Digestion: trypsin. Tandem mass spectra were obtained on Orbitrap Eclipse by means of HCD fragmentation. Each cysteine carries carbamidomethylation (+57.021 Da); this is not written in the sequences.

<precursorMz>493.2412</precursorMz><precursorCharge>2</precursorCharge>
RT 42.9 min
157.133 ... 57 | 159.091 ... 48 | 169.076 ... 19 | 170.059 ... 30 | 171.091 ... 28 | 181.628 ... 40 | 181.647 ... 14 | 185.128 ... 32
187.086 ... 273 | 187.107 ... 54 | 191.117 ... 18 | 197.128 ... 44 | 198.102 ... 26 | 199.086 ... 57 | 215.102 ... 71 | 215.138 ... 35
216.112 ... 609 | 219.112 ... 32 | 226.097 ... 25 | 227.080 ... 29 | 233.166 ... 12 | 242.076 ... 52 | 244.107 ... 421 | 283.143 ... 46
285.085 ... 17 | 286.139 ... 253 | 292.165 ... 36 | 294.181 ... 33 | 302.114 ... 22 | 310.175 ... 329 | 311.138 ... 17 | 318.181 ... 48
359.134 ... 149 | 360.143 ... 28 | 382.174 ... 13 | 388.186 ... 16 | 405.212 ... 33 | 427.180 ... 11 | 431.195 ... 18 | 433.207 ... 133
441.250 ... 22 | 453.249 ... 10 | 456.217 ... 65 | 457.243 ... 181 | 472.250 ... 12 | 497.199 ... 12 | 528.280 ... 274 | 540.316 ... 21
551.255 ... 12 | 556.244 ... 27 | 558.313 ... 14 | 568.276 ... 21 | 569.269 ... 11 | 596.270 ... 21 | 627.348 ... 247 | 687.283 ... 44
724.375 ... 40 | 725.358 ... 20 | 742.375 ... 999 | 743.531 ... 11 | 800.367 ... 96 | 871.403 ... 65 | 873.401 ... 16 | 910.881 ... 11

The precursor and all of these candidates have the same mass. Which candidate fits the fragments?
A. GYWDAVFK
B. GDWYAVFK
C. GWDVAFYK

C; GWDVAFYK. Matches (b and y ions) = 1 for A, 3 for B and 7 for C.

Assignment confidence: very high, 99%
Peak assignments: 159.091: imm(W) | 187.107: DV-CO internal | 191.117: AF-CO internal | 215.102: DV internal | 216.112: a2 | 219.112: AF internal | 226.097: b2-H2O | 244.107: b2 | 283.143: FY-CO internal | 286.139: DVA internal | 292.165: y2-H2O | 302.114: WD internal | 310.175: y2 | 311.138: FY internal | 318.181: VAF internal | 359.134: b3 | 382.174: AFY internal | 433.207: DVAF internal | 456.217: y7-NH3++ | 457.243: y3 | 528.280: y4 | 627.348: y5 | 742.375: y6